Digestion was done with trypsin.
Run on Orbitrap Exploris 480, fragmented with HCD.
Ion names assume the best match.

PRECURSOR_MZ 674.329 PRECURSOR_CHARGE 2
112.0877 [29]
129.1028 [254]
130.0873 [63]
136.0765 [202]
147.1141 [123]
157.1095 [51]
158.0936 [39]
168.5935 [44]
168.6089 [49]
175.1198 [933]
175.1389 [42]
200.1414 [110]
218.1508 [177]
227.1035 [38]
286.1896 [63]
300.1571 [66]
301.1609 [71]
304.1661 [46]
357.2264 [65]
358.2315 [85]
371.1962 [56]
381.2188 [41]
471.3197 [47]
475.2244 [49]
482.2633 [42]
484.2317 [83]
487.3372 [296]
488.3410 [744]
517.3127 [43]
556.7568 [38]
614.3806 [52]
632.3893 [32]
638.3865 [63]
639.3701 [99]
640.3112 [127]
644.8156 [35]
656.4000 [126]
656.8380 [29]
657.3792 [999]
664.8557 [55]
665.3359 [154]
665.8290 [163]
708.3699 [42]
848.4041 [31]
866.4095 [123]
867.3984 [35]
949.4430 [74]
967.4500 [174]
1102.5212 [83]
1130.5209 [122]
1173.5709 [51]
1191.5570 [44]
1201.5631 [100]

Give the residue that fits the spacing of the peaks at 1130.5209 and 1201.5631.
The difference is 71.0422, which corresponds to alanine (A), residue mass 71.0371.

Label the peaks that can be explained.
129.1028 -> y1-H2O, 136.0765 -> imm. Y, 218.1508 -> y2, 967.4500 -> b9, 665.8290 -> prec-NH3++, 665.3359 -> prec-H2O++, 640.3112 -> b6, 147.1141 -> y1, 866.4095 -> b8, 1130.5209 -> b10, 200.1414 -> y2-H2O, 1201.5631 -> b11, 1102.5212 -> a10, 484.2317 -> b9++, 949.4430 -> b9-H2O, 130.0873 -> y1-NH3, 1173.5709 -> y11-H2O, 475.2244 -> b9-H2O++, 1191.5570 -> y11, 708.3699 -> y6, 482.2633 -> y4, 381.2188 -> y3, 556.7568 -> b10-H2O++, 848.4041 -> b8-H2O, 112.0877 -> imm. R-NH3

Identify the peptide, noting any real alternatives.
RPGAEEPETYAK, 90%

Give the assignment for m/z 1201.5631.
The peak at m/z 1201.5631 is assigned to b11, which represents the first 11 residues (RPGAEEPETYA), charge 1+.